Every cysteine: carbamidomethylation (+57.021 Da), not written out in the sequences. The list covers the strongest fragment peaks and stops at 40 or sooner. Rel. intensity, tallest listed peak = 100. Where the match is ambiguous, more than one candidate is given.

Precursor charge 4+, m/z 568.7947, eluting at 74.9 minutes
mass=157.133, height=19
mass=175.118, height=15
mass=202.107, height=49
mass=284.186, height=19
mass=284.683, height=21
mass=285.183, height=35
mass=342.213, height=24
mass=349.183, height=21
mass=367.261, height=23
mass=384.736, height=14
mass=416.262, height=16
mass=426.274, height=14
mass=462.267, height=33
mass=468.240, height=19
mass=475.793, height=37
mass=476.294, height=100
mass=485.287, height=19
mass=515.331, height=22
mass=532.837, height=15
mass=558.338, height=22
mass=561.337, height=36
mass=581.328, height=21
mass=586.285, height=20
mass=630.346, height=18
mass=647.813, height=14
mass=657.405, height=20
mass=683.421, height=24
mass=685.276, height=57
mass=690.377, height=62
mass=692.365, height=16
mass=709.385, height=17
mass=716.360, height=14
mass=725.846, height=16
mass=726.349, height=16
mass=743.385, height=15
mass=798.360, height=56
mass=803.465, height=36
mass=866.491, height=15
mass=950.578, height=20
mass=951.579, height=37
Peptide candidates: no confident match
Measured neutral mass: 2271.150 Da

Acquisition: The sample is from Mus musculus. Recorded for this sample: strain: C57BL/6; material: jejunum enterocytes. Digestion enzyme: trypsin. Tandem mass spectra were obtained by HCD.